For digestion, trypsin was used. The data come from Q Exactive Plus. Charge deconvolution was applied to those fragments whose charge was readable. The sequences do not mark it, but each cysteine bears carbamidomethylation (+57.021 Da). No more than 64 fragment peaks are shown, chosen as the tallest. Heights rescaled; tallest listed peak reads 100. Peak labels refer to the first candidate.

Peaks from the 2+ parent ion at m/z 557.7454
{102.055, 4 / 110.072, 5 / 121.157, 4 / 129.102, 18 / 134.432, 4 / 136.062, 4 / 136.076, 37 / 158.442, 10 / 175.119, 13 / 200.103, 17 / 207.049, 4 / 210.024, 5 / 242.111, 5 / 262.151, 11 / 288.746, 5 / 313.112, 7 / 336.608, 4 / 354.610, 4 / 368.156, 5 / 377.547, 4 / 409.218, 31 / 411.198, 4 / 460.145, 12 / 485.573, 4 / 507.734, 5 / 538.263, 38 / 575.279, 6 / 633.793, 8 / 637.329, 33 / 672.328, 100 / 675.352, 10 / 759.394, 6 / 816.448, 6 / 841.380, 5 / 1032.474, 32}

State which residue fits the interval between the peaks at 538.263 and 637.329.
The gap comes to 99.066. The residue that fits is valine (V), residue mass 99.068.

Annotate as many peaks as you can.
mz,ion
175.12,y1
262.15,y2
409.22,y3
538.26,y4
637.33,y5
841.38,y7
313.11,b4-H2O
460.15,b5-H2O
102.06,a1

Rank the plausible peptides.
1. EGSGM(ox)VEFSR: 99%

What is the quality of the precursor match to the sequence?
theoretical_mz=557.7453; error=+0.2 ppm.

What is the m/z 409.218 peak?
The ion y3 gives the peak at m/z 409.218; it corresponds to the last 3 residues (FSR), charge 1+.

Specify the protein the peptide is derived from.
1-deoxy-D-xylulose-5-phosphate synthase (dxs, Q8XE76), residues 348 to 357.

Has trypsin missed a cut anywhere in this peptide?
Missed cleavages: none.